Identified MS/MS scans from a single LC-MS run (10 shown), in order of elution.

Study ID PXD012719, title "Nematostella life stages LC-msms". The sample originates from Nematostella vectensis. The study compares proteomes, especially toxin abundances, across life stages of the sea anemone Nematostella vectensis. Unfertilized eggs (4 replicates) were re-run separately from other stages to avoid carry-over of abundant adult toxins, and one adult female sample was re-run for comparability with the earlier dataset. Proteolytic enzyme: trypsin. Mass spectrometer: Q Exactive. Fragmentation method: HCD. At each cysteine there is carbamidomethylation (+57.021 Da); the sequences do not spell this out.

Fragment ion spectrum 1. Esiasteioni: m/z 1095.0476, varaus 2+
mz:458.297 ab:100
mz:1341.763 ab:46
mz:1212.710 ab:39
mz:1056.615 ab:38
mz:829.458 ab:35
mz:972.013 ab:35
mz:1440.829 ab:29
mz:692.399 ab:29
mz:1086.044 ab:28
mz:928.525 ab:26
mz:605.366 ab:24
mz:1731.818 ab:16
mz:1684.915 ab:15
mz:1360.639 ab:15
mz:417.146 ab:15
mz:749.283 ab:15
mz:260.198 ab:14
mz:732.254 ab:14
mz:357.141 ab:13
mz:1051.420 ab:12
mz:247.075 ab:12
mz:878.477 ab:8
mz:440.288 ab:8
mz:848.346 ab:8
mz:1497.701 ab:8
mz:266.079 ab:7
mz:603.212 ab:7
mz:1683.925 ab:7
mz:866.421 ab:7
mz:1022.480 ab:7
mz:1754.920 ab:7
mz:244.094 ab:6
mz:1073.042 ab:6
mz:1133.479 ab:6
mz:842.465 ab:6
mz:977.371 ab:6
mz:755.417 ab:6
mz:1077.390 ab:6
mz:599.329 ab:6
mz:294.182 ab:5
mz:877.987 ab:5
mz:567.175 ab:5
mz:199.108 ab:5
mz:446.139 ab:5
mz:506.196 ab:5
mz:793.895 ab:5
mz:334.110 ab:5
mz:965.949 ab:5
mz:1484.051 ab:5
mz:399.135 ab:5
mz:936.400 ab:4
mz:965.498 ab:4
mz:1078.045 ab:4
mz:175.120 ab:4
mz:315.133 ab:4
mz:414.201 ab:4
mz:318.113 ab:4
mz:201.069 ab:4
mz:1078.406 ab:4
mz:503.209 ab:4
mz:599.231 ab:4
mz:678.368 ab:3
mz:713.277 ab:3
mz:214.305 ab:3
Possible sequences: {"MDSTANEVEGVKVHSFPTIK": 0.99}
What each peak is:
199.108  PT internal
244.094  NE internal
247.075  b2
260.198  y2
315.133  ANE internal
334.110  b3
414.201  ANEV internal
417.146  b4-H2O
440.288  y4-H2O
458.297  y4
506.196  b5
603.212  b6-NH3
605.366  y5
692.399  y6
732.254  b7-NH3
749.283  b7
829.458  y7
842.465  y15++
848.346  b8
866.421  b16++
877.987  y16++
928.525  y8
972.013  y18++
977.371  b9
1056.615  y9
1086.044  prec-H2O++
1133.479  b11
1212.710  y11
1341.763  y12
1360.639  b13
1440.829  y13
1497.701  b14
1683.925  y15
1731.818  b16
1754.920  y16

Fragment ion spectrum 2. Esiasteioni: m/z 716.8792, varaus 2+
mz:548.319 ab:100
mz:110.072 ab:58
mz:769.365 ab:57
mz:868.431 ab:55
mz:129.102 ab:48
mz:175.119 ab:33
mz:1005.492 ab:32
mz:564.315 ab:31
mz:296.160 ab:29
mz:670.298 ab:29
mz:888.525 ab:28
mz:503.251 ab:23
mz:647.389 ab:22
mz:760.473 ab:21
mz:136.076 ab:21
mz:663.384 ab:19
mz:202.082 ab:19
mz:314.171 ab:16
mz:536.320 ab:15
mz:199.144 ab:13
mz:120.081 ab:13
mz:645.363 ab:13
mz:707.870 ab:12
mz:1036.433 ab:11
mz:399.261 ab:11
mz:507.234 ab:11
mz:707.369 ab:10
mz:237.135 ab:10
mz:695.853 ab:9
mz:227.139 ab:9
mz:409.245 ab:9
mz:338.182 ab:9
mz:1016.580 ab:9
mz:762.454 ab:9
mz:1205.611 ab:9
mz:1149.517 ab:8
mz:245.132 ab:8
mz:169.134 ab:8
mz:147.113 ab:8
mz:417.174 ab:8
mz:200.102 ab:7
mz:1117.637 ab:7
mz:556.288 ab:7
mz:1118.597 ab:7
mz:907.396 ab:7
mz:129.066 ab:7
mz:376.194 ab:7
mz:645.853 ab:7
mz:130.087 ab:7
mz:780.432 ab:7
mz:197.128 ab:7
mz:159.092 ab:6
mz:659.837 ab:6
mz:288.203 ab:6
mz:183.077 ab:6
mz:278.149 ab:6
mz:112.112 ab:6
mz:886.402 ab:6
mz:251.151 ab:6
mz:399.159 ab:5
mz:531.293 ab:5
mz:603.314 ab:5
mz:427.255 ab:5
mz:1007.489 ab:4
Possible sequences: {"SNNTQQLVPYLR": 0.99}
What each peak is:
136.076  Y immonium
175.119  y1
202.082  b2
288.203  y2
399.159  b4-H2O
417.174  b4
531.293  y4-NH3
548.319  y4
647.389  y5
707.870  prec-H2O++
760.473  y6
888.525  y7
1016.580  y8
1117.637  y9

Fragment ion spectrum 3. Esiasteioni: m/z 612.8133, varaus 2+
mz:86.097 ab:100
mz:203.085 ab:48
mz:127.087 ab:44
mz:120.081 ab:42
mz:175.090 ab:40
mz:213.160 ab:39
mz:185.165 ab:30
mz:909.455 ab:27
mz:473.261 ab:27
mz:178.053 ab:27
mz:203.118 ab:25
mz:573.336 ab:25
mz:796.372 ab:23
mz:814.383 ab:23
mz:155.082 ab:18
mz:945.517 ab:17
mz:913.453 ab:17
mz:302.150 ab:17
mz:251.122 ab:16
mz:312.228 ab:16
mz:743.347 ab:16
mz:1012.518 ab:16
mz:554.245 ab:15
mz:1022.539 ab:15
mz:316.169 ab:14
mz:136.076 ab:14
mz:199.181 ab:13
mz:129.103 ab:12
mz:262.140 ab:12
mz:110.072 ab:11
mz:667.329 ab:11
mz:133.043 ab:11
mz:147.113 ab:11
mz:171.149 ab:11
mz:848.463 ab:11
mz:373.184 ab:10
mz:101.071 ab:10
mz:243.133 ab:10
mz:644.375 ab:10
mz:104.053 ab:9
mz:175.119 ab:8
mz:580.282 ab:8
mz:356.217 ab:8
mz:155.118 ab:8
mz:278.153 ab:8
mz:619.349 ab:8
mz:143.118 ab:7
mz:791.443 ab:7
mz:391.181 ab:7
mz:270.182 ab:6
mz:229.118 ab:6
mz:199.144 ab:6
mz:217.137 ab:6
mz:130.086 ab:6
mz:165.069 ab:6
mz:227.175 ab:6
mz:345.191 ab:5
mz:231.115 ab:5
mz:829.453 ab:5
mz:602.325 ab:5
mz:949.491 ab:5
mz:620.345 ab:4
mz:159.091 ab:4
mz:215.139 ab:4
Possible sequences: {"AMILEIYEDK": 0.99}
What each peak is:
86.097  L/I immonium
104.053  M immonium
129.103  y1-H2O
130.086  y1-NH3
136.076  Y immonium
147.113  y1
175.090  a2
203.085  b2
262.140  y2
316.169  b3
356.217  ILE internal
391.181  y3
554.245  y4
667.329  y5
796.372  y6
909.455  y7
1022.539  y8

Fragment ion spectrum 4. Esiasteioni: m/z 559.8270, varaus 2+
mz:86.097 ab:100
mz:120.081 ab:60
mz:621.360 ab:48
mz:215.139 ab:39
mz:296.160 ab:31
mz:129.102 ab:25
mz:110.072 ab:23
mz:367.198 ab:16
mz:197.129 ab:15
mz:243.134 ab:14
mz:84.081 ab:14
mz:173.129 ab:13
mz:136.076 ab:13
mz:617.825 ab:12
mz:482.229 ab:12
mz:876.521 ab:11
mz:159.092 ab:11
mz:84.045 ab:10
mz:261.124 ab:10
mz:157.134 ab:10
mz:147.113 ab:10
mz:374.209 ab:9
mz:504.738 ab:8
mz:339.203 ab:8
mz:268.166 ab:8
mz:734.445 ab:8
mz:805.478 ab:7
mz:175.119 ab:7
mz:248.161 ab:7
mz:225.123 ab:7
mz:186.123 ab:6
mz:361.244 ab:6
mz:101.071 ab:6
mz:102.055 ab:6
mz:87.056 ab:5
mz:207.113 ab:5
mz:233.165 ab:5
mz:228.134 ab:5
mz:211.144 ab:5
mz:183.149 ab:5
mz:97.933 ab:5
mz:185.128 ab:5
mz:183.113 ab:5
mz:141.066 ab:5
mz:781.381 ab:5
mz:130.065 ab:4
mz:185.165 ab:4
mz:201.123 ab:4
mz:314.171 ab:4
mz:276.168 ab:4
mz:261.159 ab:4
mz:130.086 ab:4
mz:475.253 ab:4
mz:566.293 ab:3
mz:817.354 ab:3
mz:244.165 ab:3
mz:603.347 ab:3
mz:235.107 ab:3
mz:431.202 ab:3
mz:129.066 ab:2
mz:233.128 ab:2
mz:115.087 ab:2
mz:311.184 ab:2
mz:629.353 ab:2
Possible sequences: {"ELAAIPYLTK": 0.99}
What each peak is:
84.045  E-H2O immonium
84.081  K-NH3 immonium
86.097  L/I immonium
102.055  a1
129.102  y1-H2O
130.086  y1-NH3
136.076  Y immonium
147.113  y1
157.134  LA-CO internal
183.149  IP-CO internal
185.128  LA internal
211.144  IP internal
215.139  a2
225.123  b2-H2O
233.128  PY-CO internal
243.134  b2
248.161  y2
261.124  PY internal
296.160  b3-H2O
311.184  y5++
314.171  b3
361.244  y3
367.198  b4-H2O
374.209  IPY internal
475.253  PYLT internal
603.347  y5-H2O
621.360  y5
734.445  y6
805.478  y7
876.521  y8

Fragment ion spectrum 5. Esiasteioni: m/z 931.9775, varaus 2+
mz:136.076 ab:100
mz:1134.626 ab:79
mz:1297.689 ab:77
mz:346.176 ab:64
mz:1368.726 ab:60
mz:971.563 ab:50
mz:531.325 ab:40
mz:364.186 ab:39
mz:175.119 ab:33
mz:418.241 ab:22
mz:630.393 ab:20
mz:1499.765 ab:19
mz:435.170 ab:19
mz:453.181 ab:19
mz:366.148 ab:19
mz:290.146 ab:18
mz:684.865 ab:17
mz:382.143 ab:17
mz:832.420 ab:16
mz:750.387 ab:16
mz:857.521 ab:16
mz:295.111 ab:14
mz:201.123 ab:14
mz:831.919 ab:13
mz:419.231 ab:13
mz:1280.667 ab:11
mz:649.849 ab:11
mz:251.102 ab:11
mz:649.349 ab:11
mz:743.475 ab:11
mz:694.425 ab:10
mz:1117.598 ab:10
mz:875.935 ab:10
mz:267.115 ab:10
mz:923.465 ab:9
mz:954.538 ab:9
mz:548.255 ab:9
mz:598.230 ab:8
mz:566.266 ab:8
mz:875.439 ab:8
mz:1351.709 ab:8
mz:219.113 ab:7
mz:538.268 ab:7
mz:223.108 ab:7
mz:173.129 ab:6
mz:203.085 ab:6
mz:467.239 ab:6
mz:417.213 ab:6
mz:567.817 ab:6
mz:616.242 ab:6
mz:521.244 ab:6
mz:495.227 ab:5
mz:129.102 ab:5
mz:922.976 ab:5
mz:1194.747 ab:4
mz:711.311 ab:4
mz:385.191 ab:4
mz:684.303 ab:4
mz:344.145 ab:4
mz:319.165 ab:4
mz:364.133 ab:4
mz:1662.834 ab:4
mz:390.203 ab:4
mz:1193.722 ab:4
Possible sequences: {"LSYMAYYNNLVLKDR": 0.99}
What each peak is:
136.076  Y immonium
173.129  a2
175.119  y1
201.123  b2
203.085  MA internal
223.108  SY-CO internal
251.102  SY internal
267.115  YM-CO internal
290.146  y2
295.111  YM internal
346.176  b3-H2O
364.133  SYM-H2O internal
364.186  b3
366.148  YMA internal
382.143  SYM internal
418.241  y3
453.181  SYMA internal
495.227  b4
531.325  y4
538.268  a5
548.255  b5-H2O
566.266  b5
567.817  y9++
630.393  y5
649.349  y10++
649.849  y10++ isotope
684.865  y11++
711.311  b6-H2O
743.475  y6
750.387  y12++
831.919  y13++
832.420  y13++ isotope
857.521  y7
875.439  y14++
875.935  y14++ isotope
922.976  prec-H2O++
923.465  prec-NH3++
954.538  y8-NH3
971.563  y8
1117.598  y9-NH3
1134.626  y9
1280.667  y10-NH3
1297.689  y10
1351.709  y11-NH3
1368.726  y11
1499.765  y12
1662.834  y13

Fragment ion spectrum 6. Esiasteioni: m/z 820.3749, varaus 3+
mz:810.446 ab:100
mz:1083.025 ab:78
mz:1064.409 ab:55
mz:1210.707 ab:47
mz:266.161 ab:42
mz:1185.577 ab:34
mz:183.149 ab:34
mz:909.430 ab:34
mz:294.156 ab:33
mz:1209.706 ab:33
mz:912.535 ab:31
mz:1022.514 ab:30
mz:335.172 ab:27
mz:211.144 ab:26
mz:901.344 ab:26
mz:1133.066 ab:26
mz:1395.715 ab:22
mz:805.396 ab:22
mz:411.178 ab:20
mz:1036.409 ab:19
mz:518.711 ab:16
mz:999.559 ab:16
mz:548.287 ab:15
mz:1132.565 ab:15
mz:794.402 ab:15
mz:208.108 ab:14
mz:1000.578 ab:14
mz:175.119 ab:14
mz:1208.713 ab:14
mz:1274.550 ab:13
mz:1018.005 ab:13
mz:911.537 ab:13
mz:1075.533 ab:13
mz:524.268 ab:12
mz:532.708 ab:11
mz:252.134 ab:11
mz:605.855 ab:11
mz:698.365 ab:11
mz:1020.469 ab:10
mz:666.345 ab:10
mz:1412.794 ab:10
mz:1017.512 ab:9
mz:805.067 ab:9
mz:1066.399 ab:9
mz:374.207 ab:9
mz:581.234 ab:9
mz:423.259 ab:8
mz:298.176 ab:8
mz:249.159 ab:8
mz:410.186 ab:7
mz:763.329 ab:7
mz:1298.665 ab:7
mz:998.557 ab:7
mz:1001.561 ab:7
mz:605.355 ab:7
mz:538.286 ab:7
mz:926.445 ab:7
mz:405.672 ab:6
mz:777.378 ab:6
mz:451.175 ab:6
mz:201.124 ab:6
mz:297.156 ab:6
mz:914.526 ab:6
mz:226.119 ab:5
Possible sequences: {"CIHICCGYPLYLDQQDYIK": 0.99}
What each peak is:
374.207  YPL internal
411.178  b3
423.259  y3
451.175  b7++
524.268  b4
532.708  b8++
538.286  y4
581.234  b9++
666.345  y5
698.365  y11++
777.378  y6-NH3
794.402  y6
901.344  b7
909.430  y7
1022.514  y8
1036.409  a8
1064.409  b8
1185.577  y9
1274.550  b10
1298.665  y10
1395.715  y11

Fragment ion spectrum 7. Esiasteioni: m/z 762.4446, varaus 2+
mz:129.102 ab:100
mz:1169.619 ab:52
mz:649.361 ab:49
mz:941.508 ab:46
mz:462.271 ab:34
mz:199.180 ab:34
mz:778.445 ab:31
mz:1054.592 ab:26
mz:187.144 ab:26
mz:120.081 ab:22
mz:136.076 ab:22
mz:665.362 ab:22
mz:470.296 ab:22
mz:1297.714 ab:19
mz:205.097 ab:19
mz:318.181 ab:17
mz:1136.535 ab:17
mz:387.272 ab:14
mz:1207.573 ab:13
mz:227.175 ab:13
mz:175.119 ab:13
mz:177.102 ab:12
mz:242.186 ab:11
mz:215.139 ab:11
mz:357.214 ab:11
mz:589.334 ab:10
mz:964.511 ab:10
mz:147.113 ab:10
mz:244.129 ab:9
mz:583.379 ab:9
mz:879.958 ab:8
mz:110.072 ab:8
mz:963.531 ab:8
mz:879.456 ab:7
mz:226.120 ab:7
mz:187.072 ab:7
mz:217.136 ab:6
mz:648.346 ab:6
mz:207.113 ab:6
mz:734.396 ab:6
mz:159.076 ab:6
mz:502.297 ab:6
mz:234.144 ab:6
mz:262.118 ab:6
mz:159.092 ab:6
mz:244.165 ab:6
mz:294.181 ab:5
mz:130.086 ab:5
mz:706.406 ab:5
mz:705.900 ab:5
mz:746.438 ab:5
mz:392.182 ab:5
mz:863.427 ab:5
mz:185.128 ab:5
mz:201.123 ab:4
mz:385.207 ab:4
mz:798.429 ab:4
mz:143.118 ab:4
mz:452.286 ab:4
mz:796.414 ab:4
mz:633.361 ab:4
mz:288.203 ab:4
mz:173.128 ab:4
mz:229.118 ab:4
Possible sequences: {"LLKDLYLYDVLR": 0.99}
What each peak is:
136.076  Y immonium
175.119  y1
199.180  a2
201.123  DL-CO internal
227.175  b2
229.118  DL internal
242.186  LK internal
244.129  KD internal
288.203  y2
357.214  LKD internal
387.272  y3
392.182  DLY internal
452.286  b4-H2O
470.296  b4
502.297  y4
583.379  b5
649.361  y10++
665.362  y5
705.900  y11++
706.406  y11++ isotope
746.438  b6
778.445  y6
941.508  y7
1054.592  y8
1169.619  y9
1297.714  y10

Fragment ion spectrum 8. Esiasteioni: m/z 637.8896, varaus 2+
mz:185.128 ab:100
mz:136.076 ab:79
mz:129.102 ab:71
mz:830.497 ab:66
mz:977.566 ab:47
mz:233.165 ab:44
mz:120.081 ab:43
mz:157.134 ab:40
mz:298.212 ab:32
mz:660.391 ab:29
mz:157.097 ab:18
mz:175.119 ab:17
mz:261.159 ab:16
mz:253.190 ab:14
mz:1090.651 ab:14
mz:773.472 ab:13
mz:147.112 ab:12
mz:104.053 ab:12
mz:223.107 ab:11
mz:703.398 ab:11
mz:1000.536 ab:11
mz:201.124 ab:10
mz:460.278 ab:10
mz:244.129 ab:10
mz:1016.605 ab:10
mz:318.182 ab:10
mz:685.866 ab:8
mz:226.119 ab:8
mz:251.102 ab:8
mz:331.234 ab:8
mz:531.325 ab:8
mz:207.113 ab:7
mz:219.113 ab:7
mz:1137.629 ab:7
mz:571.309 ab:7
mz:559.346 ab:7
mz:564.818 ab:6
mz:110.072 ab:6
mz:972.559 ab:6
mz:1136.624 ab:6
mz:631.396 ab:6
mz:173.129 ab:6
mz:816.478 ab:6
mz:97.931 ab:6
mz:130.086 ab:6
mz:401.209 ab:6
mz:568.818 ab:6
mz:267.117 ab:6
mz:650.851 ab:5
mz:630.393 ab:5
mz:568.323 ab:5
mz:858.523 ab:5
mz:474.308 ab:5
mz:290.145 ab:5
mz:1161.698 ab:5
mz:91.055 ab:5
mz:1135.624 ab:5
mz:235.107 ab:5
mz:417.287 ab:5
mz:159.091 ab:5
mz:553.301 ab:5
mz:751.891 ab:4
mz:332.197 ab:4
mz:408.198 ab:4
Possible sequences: {"LALFGITVEAIK": 0.99}
What each peak is:
120.081  F immonium
129.102  y1-H2O
130.086  y1-NH3
147.112  y1
157.134  a2
173.129  TV-CO internal
185.128  b2
201.124  TV internal
233.165  LF-CO internal
261.159  LF internal
298.212  b3
318.182  LFG internal
331.234  y3
332.197  ALF internal
460.278  y4
559.346  y5
660.391  y6
773.472  y7
830.497  y8
977.566  y9
1090.651  y10
1161.698  y11

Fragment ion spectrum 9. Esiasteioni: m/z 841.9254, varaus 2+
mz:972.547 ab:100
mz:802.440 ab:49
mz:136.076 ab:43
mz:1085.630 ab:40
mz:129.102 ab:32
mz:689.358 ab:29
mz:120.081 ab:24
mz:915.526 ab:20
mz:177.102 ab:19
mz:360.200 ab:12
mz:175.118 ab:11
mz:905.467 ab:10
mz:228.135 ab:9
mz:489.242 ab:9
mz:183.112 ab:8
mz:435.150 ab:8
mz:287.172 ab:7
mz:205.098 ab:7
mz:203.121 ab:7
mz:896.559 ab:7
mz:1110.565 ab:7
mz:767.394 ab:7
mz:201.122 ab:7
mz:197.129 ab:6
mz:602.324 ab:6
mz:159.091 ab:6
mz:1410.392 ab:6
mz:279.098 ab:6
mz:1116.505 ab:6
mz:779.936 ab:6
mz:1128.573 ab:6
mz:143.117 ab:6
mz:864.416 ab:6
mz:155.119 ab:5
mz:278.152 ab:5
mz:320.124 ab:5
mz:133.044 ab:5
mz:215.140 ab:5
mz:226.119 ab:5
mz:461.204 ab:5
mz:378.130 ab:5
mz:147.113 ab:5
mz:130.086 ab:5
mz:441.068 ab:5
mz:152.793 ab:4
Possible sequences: {"GFDDYLGIISLEGQR": 0.99}
What each peak is:
120.081  F immonium
136.076  Y immonium
175.118  y1
177.102  a2
183.112  IS-H2O internal
201.122  IS internal
205.098  b2
279.098  DY internal
320.124  b3
360.200  y3
378.130  FDD internal
435.150  b4
489.242  y4
602.324  y5
689.358  y6
802.440  y7
915.526  y8
972.547  y9
1085.630  y10

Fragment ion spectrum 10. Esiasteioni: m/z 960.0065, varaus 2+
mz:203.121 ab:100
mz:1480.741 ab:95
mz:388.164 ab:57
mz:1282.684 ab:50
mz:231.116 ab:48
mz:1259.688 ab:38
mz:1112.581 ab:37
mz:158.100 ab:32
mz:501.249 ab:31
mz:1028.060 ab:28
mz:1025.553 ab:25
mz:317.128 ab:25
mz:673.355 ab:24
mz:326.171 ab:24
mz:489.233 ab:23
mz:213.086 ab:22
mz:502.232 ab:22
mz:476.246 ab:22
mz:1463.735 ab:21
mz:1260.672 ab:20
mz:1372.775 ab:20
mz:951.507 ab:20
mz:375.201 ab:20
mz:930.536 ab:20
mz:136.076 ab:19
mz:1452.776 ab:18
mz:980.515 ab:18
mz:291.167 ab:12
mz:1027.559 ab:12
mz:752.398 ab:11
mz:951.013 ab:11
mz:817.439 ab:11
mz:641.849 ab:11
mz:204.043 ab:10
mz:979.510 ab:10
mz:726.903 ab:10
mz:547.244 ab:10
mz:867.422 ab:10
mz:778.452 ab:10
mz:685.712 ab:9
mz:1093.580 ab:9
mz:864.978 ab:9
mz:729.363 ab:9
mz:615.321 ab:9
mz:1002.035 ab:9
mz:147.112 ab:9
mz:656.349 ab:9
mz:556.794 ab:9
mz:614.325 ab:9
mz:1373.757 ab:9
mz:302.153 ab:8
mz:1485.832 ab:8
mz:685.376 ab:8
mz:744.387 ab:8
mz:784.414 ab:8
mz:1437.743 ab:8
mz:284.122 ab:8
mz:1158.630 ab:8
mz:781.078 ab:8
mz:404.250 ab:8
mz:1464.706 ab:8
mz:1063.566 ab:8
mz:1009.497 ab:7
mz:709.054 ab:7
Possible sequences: {"GDNFLITEVLNDALLGSK": 0.99}
What each peak is:
147.112  y1
291.167  y3
404.250  y4
547.244  b5
685.376  y7-H2O
817.439  y8
864.978  y16-H2O++
930.536  y9
951.013  prec-H2O++
951.507  prec-NH3++
1158.630  y11
1259.688  y12
1372.775  y13
1485.832  y14